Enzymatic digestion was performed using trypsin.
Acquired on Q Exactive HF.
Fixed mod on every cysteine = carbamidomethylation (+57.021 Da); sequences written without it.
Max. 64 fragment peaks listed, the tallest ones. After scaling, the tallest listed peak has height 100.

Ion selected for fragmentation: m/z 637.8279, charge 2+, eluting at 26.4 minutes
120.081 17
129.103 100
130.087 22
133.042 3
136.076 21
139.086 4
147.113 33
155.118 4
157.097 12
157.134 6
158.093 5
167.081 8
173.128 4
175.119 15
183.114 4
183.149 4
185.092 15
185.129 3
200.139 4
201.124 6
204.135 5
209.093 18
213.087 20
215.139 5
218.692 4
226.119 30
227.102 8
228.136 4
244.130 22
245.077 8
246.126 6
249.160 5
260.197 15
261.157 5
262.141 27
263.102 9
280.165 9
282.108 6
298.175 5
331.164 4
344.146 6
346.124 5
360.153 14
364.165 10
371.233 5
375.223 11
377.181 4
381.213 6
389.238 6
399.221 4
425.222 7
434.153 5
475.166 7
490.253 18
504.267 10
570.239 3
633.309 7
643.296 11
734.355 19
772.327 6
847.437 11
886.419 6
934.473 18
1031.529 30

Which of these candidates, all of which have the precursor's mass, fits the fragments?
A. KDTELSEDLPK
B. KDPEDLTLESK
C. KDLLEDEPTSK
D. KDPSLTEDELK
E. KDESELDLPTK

D fits best.

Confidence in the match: 99%
Explained peaks:
y1+	147.113
y2+	260.197
y3+	389.238
y4+	504.267
y5+	633.309
y6+	734.355
y7+	847.437
y8+	934.473
y9+	1031.529
b2+	244.130
b8+	886.419
y1-H2O+	129.103
y1-NH3+	130.087
y3-H2O+	371.233
b2-H2O+	226.119
b2-NH3+	227.102
int(PSL-H2O)	280.165
int(PSL)	298.175
int(TED)	346.124
int(PSLT)	399.221
int(TEDE)	475.166
int(PSLTED)	643.296